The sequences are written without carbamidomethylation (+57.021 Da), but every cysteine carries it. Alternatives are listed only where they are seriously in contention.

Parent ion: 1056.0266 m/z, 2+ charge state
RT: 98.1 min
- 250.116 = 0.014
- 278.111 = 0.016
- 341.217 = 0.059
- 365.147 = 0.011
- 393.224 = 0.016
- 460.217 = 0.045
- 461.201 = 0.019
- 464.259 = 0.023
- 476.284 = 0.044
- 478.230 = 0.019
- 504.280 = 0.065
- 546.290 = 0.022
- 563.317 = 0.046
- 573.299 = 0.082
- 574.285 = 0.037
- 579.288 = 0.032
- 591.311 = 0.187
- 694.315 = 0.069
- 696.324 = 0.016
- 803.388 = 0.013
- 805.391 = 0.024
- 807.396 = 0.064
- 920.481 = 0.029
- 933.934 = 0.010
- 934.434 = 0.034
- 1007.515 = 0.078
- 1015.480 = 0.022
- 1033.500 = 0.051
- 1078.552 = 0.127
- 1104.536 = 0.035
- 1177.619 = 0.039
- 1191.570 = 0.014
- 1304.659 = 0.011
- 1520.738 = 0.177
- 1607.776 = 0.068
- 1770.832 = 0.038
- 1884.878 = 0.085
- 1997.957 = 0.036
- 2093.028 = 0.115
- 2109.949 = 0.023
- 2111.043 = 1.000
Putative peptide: ILNYSPDMVASLIDDAFAR [confident, 99%]
Modifications: none
Bond coverage: 15 of 18
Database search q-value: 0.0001
Residues whose order the peaks leave open: P6-D7, F17-R19
Fragment assignments:
y_3: 393.224
y_4: 464.259
y_5: 579.288
y_6: 694.315
y_7: 807.396
y_8: 920.481
y_9: 1007.515
y_10: 1078.552
y_11: 1177.619
y_14: 1520.738
y_15: 1607.776
y_16: 1770.832
y_17: 1884.878
y_18: 1997.957
b_3: 341.217
b_4: 504.280
b_5: 591.311
b_7: 803.388
b_8: 934.434
b_9: 1033.500
b_10: 1104.536
b_11: 1191.570
b_12: 1304.659
y_17-H2O²⁺: 933.934
b_5-H2O: 573.299
b_5-NH3: 574.285
a_4: 476.284
a_5: 563.317
prec: 2111.043
int(NY-CO): 250.116
int(NY): 278.111
int(NYS): 365.147
int(LNYS): 478.230

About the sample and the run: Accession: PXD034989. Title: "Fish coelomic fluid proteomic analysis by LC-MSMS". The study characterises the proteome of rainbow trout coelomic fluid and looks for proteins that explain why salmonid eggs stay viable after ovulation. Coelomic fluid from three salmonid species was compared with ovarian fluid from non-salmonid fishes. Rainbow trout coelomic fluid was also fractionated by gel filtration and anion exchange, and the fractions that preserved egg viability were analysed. Proteins were digested with trypsin. Acquisition was done on timsTOF Pro.